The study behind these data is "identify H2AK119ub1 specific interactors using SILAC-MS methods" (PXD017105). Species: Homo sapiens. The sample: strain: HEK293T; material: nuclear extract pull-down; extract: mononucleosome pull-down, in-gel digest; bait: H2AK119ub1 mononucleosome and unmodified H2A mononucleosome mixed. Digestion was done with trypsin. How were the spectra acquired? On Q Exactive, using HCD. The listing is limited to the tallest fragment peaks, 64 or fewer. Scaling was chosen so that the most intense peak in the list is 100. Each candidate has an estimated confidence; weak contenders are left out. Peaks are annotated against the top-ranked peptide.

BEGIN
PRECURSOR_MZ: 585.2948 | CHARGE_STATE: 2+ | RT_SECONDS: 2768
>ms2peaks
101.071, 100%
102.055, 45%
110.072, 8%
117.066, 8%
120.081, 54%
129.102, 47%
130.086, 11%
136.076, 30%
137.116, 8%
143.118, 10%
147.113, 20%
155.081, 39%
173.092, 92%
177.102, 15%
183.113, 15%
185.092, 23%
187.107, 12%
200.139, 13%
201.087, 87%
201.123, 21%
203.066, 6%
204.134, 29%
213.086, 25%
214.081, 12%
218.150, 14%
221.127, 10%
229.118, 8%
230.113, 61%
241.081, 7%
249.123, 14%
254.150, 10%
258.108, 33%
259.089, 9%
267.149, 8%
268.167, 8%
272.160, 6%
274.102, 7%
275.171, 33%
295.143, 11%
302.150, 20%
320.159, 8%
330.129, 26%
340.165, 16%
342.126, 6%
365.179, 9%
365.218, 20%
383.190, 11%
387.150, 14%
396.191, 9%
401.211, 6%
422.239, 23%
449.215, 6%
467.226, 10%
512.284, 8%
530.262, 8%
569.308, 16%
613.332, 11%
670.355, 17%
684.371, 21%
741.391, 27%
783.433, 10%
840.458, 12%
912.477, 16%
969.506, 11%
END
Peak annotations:
* 102.055 = imm(E)
* 120.081 = imm(F)
* 129.102 = y1-H2O
* 130.086 = y1-NH3
* 147.113 = y1
* 200.139 = y2-H2O
* 201.123 = y2-NH3
* 218.150 = y2
* 230.113 = a2
* 254.150 = int. VAT-H2O
* 258.108 = b2
* 272.160 = int. VAT
* 302.150 = int. ATF-H2O
* 320.159 = int. ATF
* 365.218 = y3
* 387.150 = b3
* 396.191 = int. TFF
* 467.226 = int. ATFF
* 512.284 = y4
* 613.332 = y5
* 684.371 = y6
* 783.433 = y7
* 912.477 = y8
Proposed peptide: AE[Carbamidomethyl]EVATFFAK 0.30; or [Carbamidomethyl]-AEEVATFFAK 0.25; or AEE[Carbamidomethyl]VATFFAK 0.10
Observed mass: 1168.575 Da